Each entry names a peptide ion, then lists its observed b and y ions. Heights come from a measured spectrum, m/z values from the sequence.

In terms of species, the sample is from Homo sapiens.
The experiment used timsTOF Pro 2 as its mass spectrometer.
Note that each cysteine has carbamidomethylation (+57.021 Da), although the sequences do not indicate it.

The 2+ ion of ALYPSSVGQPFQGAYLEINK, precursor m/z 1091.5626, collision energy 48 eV
445.245 46 b4+
503.282 100 y4+
532.277 54 b5+
616.366 64 y5+
619.309 66 b6+
718.377 80 b7+
779.430 72 y6+
903.457 69 b9+
907.488 59 y8+
1000.510 82 b10+
1279.668 50 y11+
1407.727 30 y12+
1464.748 50 y13+

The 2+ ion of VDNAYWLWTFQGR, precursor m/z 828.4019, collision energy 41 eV
232.140 13 y2+
329.146 26 b3+
360.199 14 y3+
400.183 31 b4+
507.267 18 y4+
563.246 25 b5+
608.315 55 y5+
749.325 30 b6+
794.394 100 y6+
862.409 16 b7+
907.478 82 y7+
1093.558 51 y8+
1149.536 9 b9+
1256.621 28 y9+
1296.605 16 b10+
1327.658 9 y10+

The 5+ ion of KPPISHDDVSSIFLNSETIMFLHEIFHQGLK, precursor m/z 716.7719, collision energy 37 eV
445.277 47 y4+
495.256 51 b9++
523.324 49 b5+
538.772 67 b10++
582.288 100 b11++
582.336 14 y5+
729.404 38 y6+
750.395 67 y12++
775.410 20 b7+
806.937 65 y13++
857.461 96 y14++
921.982 23 y15++
965.498 43 y16++
971.531 11 y8+
1079.062 40 y18++
1108.590 37 y9+

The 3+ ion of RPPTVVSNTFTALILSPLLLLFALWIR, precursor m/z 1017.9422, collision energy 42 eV
551.330 73 b5+
587.366 100 y4+
805.472 81 y6+
851.473 85 b8+
918.556 72 y7+
1011.093 89 b19++
1271.674 56 b12+